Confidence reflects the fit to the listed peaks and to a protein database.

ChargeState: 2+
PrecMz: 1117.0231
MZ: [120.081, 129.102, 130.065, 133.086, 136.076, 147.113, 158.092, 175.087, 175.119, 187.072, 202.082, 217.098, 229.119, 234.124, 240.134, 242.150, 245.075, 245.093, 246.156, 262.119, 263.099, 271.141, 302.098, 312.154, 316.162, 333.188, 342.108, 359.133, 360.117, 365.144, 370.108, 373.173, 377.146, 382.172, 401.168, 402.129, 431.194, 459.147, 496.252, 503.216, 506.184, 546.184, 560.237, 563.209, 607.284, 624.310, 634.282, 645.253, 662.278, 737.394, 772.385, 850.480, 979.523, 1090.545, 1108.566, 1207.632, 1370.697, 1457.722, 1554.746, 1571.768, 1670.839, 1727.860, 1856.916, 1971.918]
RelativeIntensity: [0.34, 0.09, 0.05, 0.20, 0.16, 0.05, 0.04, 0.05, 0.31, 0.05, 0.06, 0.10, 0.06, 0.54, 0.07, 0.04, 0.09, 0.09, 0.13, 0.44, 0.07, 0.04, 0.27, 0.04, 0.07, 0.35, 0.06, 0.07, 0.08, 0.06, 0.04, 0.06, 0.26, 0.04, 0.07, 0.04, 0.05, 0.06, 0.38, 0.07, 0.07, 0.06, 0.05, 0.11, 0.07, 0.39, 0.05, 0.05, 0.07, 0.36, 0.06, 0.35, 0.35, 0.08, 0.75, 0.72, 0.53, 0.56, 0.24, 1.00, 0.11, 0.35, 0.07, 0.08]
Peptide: NFDEGVNSYVEELLQYSAR (prob. 0.99)
Precursor mass error: -0.8 ppm; Explained intensity: 89%; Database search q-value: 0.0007; Observed mass: 2232.032 Da
Peaks accounted for:
ion	m/z
y13+	1571.768
y9+	1108.566
y10+	1207.632
y12+	1457.722
a2+	234.124
y11+	1370.697
b2+	262.119
y5+	624.310
y4+	496.252
y6+	737.394
y15+	1727.860
y8+	979.523
y3+	333.188
y7+	850.480
Imm-F	120.081
y1+	175.119
internal-DEG	302.098
b3+	377.146
y13-NH3+	1554.746
Imm-Y	136.076
y2+	246.156
y14+	1670.839
b5+	563.209
b2-NH3+	245.093
internal-DE	245.075
y17+	1971.918
y9-H2O+	1090.545
b3-NH3+	360.117
b6+	662.278
internal-DEGV	401.168
b4+	506.184
y5-NH3+	607.284
y16+	1856.916
b3-H2O+	359.133
y3-NH3+	316.162
b5-NH3+	546.184
internal-VE	229.119
internal-NSY	365.144
internal-NS	202.082
a6+	634.282
b6-NH3+	645.253
internal-EG	187.072
internal-GVN	271.141
internal-LQ	242.150
y1-NH3+	158.092

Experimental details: Species listed for the study: Spodoptera frugiperda and Trichoplusia ni. Experimental condition: strain: Sf21; material: cells; extract: tryptic peptides, high pH reversed-phase prefractionated; method: MaxQuant Andromeda peak list, HCD FTMS. Protease used: trypsin. Multiply charged fragments may be listed at their singly charged m/z, since the data were charge-deconvoluted.